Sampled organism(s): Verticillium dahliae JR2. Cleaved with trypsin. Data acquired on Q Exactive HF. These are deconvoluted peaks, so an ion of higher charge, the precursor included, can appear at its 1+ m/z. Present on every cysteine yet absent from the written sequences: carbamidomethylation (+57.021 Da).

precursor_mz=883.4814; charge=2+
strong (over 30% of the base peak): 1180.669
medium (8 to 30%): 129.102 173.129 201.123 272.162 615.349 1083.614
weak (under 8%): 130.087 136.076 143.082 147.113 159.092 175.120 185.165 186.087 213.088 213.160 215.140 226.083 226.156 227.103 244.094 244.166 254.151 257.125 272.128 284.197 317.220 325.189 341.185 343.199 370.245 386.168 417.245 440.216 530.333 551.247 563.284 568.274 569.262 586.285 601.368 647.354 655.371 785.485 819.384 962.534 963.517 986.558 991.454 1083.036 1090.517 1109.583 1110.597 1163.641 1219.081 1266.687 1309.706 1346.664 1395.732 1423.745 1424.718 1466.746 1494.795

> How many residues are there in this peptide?
The peptide has 17 residues.

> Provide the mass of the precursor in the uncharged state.
1764.948 Da, which is the difference m/z − 1.00728 multiplied by 2.

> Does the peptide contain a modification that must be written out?
No reportable modification.

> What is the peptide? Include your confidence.
TVAANEPPSNALAILER
Confidence in the match: fairly high, 90%

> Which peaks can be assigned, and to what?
{"int. AA": 143.082, "a2+": 173.129, "y1+": 175.120, "int. AN": 186.087, "b2+": 201.123, "int. NE-H2O": 226.083, "int. EP": 227.103, "int. NE": 244.094, "a3+": 244.166, "b3-H2O+": 254.151, "int. AAN": 257.125, "b3+": 272.162, "b4-H2O+": 325.189, "b4+": 343.199, "int. AANE": 386.168, "y3+": 417.245, "b5-NH3+": 440.216, "y4+": 530.333, "b6-H2O+": 568.274, "b6-NH3+": 569.262, "b6+": 586.285, "y5+": 601.368, "y12++": 655.371, "y7+": 785.485, "y9+": 986.558, "y10+": 1083.614, "y11-NH3+": 1163.641, "y11+": 1180.669, "y12+": 1309.706, "y13+": 1423.745, "y14+": 1494.795}

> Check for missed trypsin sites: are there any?
None were missed.

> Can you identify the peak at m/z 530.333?
m/z 530.333 represents y4+, namely the last 4 residues (ILER), charge 1+.

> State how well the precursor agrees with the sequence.
Calc. m/z 883.4758, error +6.4 ppm.